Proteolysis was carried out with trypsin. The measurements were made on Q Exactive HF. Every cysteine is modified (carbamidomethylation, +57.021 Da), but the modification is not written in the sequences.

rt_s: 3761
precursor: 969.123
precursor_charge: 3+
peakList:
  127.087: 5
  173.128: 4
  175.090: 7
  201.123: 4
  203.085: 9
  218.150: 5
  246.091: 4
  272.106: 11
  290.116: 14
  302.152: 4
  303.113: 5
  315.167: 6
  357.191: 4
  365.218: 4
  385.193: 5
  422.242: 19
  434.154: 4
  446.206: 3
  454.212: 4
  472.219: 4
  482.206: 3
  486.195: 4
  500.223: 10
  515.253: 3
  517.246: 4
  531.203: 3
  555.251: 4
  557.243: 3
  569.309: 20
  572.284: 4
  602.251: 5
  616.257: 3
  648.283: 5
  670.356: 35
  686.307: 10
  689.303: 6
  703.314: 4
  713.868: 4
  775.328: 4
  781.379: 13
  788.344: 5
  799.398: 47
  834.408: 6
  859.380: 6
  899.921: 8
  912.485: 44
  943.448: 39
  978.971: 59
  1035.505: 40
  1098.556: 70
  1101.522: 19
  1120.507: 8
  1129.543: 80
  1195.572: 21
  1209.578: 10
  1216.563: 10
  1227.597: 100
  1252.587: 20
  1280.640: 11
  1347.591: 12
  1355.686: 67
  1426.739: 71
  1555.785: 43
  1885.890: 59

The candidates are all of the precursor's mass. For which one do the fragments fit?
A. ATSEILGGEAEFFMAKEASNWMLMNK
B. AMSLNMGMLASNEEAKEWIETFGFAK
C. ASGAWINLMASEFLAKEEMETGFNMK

Pick B, AMSLNMGMLASNEEAKEWIETFGFAK. The b and y ions that match come to 0 for A, 23 for B and 0 for C.

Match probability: 99%
Interpreted peaks: y10+ (1227.597), y20++ (1129.543), y12+ (1426.739), y9+ (1098.556), y11+ (1355.686), y16+ (1885.890), y17++ (978.971), y7+ (799.398), y8+ (912.485), y13+ (1555.785), y18++ (1035.505), y16++ (943.448), y6+ (670.356), y5+ (569.309), y4+ (422.242), b3+ (290.116), y7-H2O+ (781.379), b3-H2O+ (272.106), y10-H2O+ (1209.578), b5-NH3+ (500.223), b2+ (203.085), y15++ (899.921), a2+ (175.090), int(SLN) (315.167), y14-NH3++ (834.408), b4-H2O+ (385.193), b6+ (648.283), y2+ (218.150), int(NMG) (303.113), int(NMGM) (434.154), int(NM) (246.091), y12++ (713.868), int(GML) (302.152), y3+ (365.218), y2-NH3+ (201.123), b5+ (517.246), int(MSLN) (446.206)